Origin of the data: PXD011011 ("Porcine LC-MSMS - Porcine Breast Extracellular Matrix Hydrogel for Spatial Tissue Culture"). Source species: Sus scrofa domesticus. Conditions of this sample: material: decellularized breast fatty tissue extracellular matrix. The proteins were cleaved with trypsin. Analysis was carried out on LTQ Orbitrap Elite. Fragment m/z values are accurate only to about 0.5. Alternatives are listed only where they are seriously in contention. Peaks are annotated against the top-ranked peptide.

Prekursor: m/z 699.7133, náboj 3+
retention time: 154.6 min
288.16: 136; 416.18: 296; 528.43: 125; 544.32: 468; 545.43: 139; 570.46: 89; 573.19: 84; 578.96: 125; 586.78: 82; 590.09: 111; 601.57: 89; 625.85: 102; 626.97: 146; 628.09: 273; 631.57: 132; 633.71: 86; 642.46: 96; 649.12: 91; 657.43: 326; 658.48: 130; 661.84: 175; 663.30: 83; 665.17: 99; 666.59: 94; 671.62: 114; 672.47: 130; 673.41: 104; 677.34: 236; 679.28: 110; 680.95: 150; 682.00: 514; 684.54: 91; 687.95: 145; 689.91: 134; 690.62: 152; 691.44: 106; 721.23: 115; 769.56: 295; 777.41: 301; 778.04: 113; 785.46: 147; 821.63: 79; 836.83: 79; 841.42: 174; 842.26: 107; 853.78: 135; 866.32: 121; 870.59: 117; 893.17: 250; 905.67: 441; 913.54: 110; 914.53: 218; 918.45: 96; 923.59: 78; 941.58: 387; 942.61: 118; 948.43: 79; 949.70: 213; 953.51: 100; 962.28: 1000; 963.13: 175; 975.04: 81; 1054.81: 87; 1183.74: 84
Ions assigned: 288.16 (y2) | 416.18 (y3) | 544.32 (y4) | 657.43 (y5) | 785.46 (y6) | 914.53 (y7) | 578.96 (y9(2+)) | 665.17 (y11(2+)) | 893.17 (y15(2+)) | 949.70 (y16(2+)) | 870.59 (b8) | 941.58 (b9) | 1183.74 (b11) | 777.41 (b14(2+)) | 841.42 (b15(2+)) | 905.67 (b16(2+)) | 962.28 (b17(2+)) | 923.59 (b9-H2O) | 721.23 (b13(2+) or y12(2+)) | 545.43 (y4 13C) | 658.48 (y5 13C) | 942.61 (b9 13C)
Match: AQIQSQITALEEQLQQIR
ID confidence: very strong, 99%
Close rivals: nothing close
Modifications: none
Monoisotopic mass: 2096.1226 Da
Precursor error: -2.1 ppm
Cleavages seen: 12 of 17
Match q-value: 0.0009
Neutral mass: 2096.118 Da
Termini: one end was not made by the enzyme
Residues whose order the peaks leave open: A1-Q2, Q4-I7, L10-E11